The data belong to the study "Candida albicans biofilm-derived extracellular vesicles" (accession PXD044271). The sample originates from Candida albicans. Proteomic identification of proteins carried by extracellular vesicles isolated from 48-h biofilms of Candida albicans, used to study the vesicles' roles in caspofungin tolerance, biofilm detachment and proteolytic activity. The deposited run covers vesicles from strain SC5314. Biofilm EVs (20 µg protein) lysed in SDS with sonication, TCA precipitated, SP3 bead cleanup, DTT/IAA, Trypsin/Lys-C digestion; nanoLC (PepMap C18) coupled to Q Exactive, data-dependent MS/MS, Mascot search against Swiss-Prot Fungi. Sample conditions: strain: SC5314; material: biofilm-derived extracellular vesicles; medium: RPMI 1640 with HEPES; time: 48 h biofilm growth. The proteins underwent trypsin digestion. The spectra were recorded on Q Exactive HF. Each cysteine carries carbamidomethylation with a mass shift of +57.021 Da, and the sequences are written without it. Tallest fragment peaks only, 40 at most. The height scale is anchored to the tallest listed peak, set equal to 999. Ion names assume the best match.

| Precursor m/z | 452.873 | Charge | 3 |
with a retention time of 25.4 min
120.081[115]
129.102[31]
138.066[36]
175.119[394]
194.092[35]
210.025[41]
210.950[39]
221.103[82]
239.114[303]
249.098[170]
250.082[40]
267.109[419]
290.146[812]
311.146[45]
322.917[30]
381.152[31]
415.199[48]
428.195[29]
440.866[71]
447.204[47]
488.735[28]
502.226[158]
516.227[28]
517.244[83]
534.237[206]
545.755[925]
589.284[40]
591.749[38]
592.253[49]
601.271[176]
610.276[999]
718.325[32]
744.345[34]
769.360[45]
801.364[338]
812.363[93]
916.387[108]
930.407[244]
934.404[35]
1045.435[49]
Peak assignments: y1 +R 175.119, y2 +D 290.146, y4 +PD 502.226, y8 2+ 415.199, y9 2+ +F 488.735, y10 2+ +G 517.244, y11 2+ +G 545.755, y12 2+ +E 610.276, b2 +HE 267.109, b4 +GG 381.152, b9 2+ 428.195, b11 2+ +PD 534.237, b12 2+ +D 591.749, y8-NH3 812.363, y12-H2O 2+ 601.271, b2-H2O 249.098, a2 239.114, immonium F 120.081, b12 2+ isotope 592.253
Match: HEGGFGGGRPDDR (near certain)
Molecular formula: C55H81N21O20 | Matched intensity: 78% | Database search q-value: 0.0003 | Protein match: Rct1p (RCT1, A0A1D8PKD1) | Measured neutral mass: 1355.597 Da